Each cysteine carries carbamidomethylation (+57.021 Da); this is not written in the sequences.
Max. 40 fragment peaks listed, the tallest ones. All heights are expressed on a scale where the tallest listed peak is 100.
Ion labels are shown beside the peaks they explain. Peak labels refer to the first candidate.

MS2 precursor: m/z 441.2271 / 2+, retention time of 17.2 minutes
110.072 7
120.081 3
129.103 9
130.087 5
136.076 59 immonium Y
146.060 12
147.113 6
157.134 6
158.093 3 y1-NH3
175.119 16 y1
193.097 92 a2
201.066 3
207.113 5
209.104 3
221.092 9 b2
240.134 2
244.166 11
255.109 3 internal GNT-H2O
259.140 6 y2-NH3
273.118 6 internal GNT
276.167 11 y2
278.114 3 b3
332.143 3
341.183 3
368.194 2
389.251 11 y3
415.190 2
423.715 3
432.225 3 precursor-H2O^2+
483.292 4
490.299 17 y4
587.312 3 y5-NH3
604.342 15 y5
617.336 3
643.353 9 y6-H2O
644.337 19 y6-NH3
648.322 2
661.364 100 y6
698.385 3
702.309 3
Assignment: GYGNTITR
P(correct): 0.99
Calculated mass: 880.4403 Da
Share of listed intensity explained: 79%
Backbone bonds with an ion: 6 of 7
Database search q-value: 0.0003
Protein: Uncharacterized protein (Moth_0318, Q2RLN7)
Residues: 26-33
Protein's organism: Moorella thermoacetica
Measured neutral mass: 880.440 Da
Stretches of unproven order: G1-Y2

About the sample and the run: Sample organism: Moorella thermoacetica ATCC 39073. The sample: strain: ATCC 39073. Cleaved with trypsin. Run on Orbitrap Fusion Lumos, fragmented with HCD.